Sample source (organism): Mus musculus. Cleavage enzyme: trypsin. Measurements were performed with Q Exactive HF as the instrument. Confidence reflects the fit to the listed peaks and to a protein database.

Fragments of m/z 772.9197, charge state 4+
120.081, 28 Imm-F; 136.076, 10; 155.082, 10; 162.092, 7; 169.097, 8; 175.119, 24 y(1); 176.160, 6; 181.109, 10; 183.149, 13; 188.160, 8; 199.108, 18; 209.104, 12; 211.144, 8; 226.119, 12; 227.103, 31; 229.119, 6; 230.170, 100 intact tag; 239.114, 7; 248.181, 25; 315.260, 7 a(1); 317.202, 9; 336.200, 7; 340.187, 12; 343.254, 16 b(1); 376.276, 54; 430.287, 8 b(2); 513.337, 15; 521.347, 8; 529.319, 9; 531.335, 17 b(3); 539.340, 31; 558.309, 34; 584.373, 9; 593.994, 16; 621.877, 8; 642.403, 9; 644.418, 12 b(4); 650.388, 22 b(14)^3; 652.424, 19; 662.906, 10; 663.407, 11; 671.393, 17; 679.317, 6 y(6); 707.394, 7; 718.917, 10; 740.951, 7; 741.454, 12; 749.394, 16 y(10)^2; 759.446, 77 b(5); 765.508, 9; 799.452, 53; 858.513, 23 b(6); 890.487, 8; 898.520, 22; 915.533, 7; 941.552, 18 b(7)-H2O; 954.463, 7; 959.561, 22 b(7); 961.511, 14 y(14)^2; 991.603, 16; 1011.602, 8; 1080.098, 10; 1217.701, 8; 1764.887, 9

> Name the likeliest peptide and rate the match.
[TMT6plex]-LSTLDVTHAPLVDK[TMT6plex]FWQFGGNER
P(correct): 99%

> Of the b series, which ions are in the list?
b1, b2, b3, b4, b5, b6, b7 and b14.

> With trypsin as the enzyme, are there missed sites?
n = 1; after K14.